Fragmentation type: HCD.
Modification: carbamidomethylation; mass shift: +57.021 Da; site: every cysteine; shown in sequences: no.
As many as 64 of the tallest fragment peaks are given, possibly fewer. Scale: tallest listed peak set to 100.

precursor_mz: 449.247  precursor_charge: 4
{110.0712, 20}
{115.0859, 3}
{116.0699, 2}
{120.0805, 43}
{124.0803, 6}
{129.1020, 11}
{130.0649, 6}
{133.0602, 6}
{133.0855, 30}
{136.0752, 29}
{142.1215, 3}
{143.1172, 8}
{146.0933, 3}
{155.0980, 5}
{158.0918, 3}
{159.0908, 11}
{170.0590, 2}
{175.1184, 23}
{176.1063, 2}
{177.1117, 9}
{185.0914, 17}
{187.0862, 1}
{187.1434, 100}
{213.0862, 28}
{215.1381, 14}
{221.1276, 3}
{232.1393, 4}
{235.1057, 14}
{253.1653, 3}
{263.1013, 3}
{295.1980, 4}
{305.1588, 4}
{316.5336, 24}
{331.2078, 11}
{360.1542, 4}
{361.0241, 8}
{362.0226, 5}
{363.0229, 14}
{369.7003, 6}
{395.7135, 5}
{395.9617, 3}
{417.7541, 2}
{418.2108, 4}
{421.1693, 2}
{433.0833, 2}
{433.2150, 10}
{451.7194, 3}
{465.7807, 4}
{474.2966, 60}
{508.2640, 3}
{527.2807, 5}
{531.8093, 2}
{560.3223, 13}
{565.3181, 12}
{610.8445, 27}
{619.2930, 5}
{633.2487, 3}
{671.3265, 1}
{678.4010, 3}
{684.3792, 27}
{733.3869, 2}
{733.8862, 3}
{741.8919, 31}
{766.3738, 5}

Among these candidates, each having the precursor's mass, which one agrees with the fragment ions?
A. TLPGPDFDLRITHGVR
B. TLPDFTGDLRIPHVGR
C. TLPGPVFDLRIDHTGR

Option B. Matched b and y fragment ions: 5 for A, 15 for B and 5 for C.

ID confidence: secure
What each peak is:
187.1434: a2
474.2966: y8++
120.0805: immonium F
741.8919: y13++
213.0862: int PD
610.8445: y11++
684.3792: y12++
316.5336: y8+++
175.1184: y1
110.0712: immonium H
185.0914: int PD-CO
235.1057: int DF-CO
215.1381: b2
560.3223: y10++
565.3181: y5
331.2078: y3
527.2807: y14+++
395.7135: y14++++
232.1393: y2
465.7807: y8-NH3++
360.1542: int PDF
158.0918: y1-NH3
263.1013: int DF
633.2487: int PDFTGD
678.4010: y6
395.9617: y14++++ isotope
417.7541: y7++
531.8093: y9++
421.1693: int DFTG